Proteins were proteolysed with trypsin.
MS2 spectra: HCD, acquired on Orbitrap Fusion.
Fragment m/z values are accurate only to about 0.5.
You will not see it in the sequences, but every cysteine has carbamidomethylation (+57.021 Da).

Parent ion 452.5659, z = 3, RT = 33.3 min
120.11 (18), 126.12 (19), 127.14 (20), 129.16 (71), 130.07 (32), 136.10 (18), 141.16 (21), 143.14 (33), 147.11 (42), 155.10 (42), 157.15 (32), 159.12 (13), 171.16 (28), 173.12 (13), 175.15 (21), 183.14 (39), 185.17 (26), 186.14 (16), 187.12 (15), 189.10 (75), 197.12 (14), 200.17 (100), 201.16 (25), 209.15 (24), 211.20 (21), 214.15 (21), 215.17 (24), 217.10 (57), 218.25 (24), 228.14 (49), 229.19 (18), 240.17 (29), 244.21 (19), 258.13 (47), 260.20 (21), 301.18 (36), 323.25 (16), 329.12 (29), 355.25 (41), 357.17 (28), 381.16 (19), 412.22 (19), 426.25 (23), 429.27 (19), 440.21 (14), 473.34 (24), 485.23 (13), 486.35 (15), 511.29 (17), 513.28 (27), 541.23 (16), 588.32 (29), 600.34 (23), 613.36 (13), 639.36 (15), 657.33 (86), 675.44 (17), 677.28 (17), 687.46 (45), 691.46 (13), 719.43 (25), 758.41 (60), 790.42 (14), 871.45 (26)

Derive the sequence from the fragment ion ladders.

Given a precursor m/z of 452.5659 and a charge of 3+, the neutral mass equals 1354.676 Da.

y ladder (C-terminus first), start = water + proton (19.018):
y1 147.11: +128.09 = K/Q
y3 355.25: +208.14 = possibly A + H (order not shown)
y4 426.25: +71.00 = A
y5 513.28: +87.03 = S
y6 600.34: +87.06 = S
y7 657.33: +56.99 = G
y8 758.41: +101.08 = T
y9 871.45: +113.04 = L/I
Whole peptide (MH+) minus the last y ion: 484.23 = a gap, left open

b fragments, read from the N-terminus, starting with one proton (1.007):
b2 228.14: +227.13 = possibly A + R, or K/Q + V, or L/I + N (order not shown)
b3 357.17: +129.03 = E
b4 485.23: +128.06 = K/Q

Together the steps give [227.13]E(K/Q)LTGSSA[208.14](K/Q), with each open stretch written as its mass. Mass does not tell L from I, so L stands for either.

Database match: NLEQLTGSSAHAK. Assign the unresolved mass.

227.13: NL, 227.127 by calculation
208.14: HA, 208.096 by calculation
Calculated mass 1354.684 Da; observed 1354.676 Da.

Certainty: 0.99
Identified fragments:
129.16 → y1-H2O
147.11 → y1
200.17 → a2 or y2-H2O
228.14 → b2
329.12 → y7(2+) or a3
355.25 → y3
357.17 → b3
426.25 → y4
485.23 → b4
513.28 → y5
600.34 → y6
657.33 → y7
758.41 → y8
871.45 → y9